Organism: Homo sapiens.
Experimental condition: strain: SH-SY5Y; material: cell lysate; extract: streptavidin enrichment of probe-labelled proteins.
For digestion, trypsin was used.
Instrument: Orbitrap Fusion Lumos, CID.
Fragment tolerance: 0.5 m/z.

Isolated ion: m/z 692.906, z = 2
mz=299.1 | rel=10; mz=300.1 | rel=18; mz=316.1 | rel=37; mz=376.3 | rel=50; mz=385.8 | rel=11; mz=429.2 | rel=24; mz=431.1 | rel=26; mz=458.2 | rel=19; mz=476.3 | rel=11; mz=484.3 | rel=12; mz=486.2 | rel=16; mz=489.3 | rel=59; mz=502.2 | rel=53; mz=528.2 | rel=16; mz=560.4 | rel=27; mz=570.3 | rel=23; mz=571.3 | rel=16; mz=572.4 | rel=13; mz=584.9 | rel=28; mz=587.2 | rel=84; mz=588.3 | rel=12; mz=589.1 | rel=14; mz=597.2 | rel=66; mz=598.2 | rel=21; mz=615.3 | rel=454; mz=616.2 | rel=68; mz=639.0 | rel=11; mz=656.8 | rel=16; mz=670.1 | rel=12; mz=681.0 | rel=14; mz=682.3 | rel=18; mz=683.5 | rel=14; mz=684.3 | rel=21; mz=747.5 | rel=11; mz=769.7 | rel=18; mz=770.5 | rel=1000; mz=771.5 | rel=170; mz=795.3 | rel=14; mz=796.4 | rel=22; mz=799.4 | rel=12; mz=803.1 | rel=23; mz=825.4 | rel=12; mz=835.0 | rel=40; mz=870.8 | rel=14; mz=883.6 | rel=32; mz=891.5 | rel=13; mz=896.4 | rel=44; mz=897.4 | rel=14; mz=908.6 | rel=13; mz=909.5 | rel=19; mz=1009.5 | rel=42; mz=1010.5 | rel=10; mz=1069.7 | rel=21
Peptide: WEDAIPLALK[TMT6plex] (prob. 0.99)
Modifications: a TMT 6/10/11-plex tag on K10
Formula: C63[13C]4H106N13[15N]O17
Explained intensity: 80%
Bonds covered: 7 of 9
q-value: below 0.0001
Taxon: Homo sapiens
Peak identities: 770.5: y5, 615.3: b5, 771.5: y5+i, 587.2: a5, 616.2: b5+i, 597.2: b5-H2O, 489.3: y2, 502.2: b4, 376.3: y1, 896.4: b8, 1009.5: b9, 316.1: b2, 883.6: y6, 560.4: y3, 431.1: b3, 1069.7: y8, 598.2: b5-H2O+i, 897.4: b8+i, 1010.5: b9+i